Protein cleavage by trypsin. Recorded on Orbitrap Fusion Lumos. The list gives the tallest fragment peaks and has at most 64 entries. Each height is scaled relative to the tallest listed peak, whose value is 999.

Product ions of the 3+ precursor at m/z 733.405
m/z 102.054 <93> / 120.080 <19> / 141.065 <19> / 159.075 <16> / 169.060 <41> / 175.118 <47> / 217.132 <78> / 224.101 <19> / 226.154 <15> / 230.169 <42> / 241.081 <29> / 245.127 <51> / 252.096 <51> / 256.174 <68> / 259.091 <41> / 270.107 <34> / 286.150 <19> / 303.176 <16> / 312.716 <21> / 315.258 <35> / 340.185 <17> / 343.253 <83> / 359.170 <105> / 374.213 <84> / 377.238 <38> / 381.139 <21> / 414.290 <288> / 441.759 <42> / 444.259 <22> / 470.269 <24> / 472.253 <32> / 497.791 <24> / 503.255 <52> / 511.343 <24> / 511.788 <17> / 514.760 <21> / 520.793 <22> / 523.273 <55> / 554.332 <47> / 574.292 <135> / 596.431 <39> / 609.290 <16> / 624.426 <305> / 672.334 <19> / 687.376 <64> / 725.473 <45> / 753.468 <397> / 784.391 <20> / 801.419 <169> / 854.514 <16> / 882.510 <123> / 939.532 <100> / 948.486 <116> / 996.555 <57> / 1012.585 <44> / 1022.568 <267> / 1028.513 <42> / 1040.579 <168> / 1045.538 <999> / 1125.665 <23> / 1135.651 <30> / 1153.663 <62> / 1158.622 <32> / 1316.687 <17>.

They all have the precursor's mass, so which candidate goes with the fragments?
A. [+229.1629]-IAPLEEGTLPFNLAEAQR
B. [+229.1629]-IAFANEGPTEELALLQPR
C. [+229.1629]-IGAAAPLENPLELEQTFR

A, namely [+229.1629]-IAPLEEGTLPFNLAEAQR.

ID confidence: near certain
Labelled peaks: 102.05 is immonium E, 120.08 is immonium F, 141.07 is internal GT-H2O, 159.08 is internal GT, 175.12 is y1, 217.13 is internal PF-CO, 230.17 is tag ion, 241.08 is internal EE-H2O, 245.13 is internal PF, 259.09 is internal EE, 286.15 is y2-NH3, 303.18 is y2, 315.26 is a1, 340.19 is internal PLE, 343.25 is b1, 359.17 is internal PFN, 374.21 is y3, 414.29 is b2, 472.25 is internal LPFN, 503.26 is y4, 511.34 is b3, 514.76 is y9-NH3²⁺, 523.27 is y9²⁺, 574.29 is y5, 596.43 is a4, 624.43 is b4, 672.33 is internal PFNLAE, 687.38 is y6, 725.47 is a5, 753.47 is b5, 784.39 is y7-NH3, 801.42 is y7, 854.51 is a6, 882.51 is b6, 939.53 is b7, 948.49 is y8, 1012.59 is a8, 1022.57 is b8-H2O, 1028.51 is y9-NH3, 1040.58 is b8, 1045.54 is y9, 1125.67 is a9, 1135.65 is b9-H2O, 1153.66 is b9, 1158.62 is y10, 1316.69 is y12